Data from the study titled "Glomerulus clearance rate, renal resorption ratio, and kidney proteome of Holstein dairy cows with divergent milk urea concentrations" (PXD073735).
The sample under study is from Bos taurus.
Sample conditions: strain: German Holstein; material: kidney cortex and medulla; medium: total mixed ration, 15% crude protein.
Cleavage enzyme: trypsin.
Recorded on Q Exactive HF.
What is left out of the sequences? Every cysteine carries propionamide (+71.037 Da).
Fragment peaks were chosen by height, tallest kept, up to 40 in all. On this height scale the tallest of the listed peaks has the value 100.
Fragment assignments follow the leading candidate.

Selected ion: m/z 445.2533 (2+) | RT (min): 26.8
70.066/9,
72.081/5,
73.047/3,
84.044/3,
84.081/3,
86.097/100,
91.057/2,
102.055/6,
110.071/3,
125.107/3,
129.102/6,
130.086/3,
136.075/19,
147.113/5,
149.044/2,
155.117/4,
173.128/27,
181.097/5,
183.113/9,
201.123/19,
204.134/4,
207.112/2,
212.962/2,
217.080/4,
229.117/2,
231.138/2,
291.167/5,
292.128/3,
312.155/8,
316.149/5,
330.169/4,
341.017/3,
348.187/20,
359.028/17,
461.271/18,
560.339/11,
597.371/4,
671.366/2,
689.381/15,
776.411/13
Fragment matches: {"imm(V)": 72.081, "imm(E-H2O)": 84.044, "imm(K-NH3)": 84.081, "imm(L/I)": 86.097, "imm(E)": 102.055, "y(1)-H2O+": 129.102, "y(1)-NH3+": 130.086, "y(1)+": 147.113, "a(2)+": 173.128, "b(2)-H2O+": 183.113, "b(2)+": 201.123, "y(2)+": 204.134, "int(SE)": 217.080, "int(EV)": 229.117, "y(5)++": 231.138, "y(3)+": 291.167, "b(3)-H2O+": 312.155, "int(SEV)": 316.149, "b(3)+": 330.169, "y(4)+": 348.187, "y(5)+": 461.271, "y(6)+": 560.339, "y(7)-H2O+": 671.366, "y(7)+": 689.381, "y(8)+": 776.411}
What it could be:
- LSEVIGSGK (99%)
Mods: none; Formula: C38H68N10O14; Monoisotopic mass: 888.4916 Da; Error: +0.4 ppm; Bond coverage: 8 of 8; Source protein: Lipoamide acyltransferase component of branched-chain alpha-keto acid dehydrogenase complex, mitochondrial (DBT, P11181); Position in protein: 188-196; Organism: Bos taurus; Measured neutral mass: 888.492 Da